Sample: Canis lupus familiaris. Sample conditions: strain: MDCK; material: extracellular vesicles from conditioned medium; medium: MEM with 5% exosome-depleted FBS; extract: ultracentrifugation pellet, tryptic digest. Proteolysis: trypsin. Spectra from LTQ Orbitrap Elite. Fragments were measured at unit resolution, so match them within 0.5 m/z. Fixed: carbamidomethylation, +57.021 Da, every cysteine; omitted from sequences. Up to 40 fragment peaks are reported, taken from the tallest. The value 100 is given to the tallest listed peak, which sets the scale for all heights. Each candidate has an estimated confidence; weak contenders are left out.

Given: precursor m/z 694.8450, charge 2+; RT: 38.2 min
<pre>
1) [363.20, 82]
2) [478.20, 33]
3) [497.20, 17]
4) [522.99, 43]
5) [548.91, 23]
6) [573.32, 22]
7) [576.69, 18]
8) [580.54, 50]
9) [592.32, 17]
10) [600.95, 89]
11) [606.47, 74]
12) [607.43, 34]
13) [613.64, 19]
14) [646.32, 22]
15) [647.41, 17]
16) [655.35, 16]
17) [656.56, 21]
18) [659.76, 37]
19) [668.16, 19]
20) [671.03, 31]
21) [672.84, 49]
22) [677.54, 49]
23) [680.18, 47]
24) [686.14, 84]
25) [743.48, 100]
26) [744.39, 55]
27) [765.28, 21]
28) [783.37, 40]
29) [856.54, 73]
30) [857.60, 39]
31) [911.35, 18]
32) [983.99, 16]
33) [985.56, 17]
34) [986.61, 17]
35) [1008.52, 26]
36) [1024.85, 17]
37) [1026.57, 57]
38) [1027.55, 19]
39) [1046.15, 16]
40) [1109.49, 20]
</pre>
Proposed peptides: {"STSQELHKDTSR": 0.99}
Mods: none; Formula: C55H93N19O23; Mass error: +4.5 ppm; Share of listed intensity explained: 60%; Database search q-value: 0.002; Specificity: one end was not made by the enzyme; Residues whose order the peaks leave open: S1-T2, S3-Q4, T10-R12
Fragment assignments: y_3 (363.20) | y_4 (478.20) | y_10²⁺ (600.95) | y_5 (606.47) | y_5 iso1 (607.43) | b_6 (646.32) | parent-H2O²⁺ (686.14) | y_6 (743.48) | y_6 iso1 (744.39) | b_7 (783.37) | y_7 (856.54) | y_7 iso1 (857.60) | b_8 (911.35) | y_8 (985.56) | b_9-H2O (1008.52) | b_9 (1026.57) | b_9 iso1 (1027.55) | b_10-H2O (1109.49)